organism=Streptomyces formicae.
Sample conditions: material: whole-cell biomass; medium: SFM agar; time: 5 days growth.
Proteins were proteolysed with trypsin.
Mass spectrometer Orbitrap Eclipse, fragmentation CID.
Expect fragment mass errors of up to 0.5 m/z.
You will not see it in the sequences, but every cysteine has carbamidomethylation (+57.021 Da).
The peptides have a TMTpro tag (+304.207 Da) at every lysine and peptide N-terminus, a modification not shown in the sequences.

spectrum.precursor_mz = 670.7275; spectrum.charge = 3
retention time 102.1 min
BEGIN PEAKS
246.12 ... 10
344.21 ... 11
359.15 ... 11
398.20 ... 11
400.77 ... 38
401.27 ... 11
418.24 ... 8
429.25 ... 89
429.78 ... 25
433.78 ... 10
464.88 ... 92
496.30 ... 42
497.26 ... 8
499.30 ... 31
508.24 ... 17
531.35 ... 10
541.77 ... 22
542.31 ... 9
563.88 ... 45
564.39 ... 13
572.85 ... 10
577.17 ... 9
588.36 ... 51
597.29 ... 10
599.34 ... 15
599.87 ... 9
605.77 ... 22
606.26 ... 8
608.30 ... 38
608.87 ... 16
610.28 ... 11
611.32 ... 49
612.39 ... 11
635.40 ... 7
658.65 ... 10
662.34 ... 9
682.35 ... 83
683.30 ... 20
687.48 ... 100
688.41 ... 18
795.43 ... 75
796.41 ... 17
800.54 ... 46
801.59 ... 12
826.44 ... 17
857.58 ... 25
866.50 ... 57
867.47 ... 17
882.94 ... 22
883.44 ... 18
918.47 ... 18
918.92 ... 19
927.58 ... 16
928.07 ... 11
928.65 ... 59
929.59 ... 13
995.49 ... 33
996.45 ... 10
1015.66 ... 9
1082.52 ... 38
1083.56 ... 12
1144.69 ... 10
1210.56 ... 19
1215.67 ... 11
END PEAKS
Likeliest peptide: LLGVLGASEALADHLAR
Assignment confidence: 99%
Formula: C83[13C]7H153N23[15N]2O26 | Calculated mass: 2009.1594 Da | Error: +0.6 ppm | Share of listed intensity explained: 76% | Cleavages seen: 16 of 16 | Protein match: Bifunctional glutamine synthetase adenylyltransferase/adenylyl-removing enzyme (glnE, A0A291Q631) | Order not fixed by the main ion series: none
Ion assignments: 687.48: b4; 682.35: y6; 795.43: y7; 928.65: b7; 866.50: y8; 588.36: b3; 611.32: y5; 800.54: b5; 563.88: b9-H2O²⁺; 496.30: y4; 1082.52: y10; 608.30: b10²⁺; 400.77: b5²⁺; 995.49: y9; 499.30: b8-H2O²⁺; 857.58: b6; 605.77: y12²⁺; 541.77: y10²⁺; 882.94: b15²⁺; 683.30: y6 13C; 1210.56: y12; 918.47: b16²⁺; 688.41: b4 13C; 867.47: y8 13C; 508.24: b8²⁺; 796.41: y7 13C; 826.44: b14²⁺; 599.34: b10-H2O²⁺; 929.59: b7 13C; 1083.56: y10 13C; 801.59: b5 13C; 612.39: y5 13C; 398.20: y7²⁺ or y12-H2O³⁺; 359.15: y3; 1215.67: b10; 572.85: b9²⁺; 531.35: b2; 433.78: y8²⁺; 1144.69: b9; 246.12: y2; 996.45: y9 13C; 1015.66: b8; 577.17: y11²⁺; 662.34: y13²⁺; 418.24: b1; 497.26: y4 13C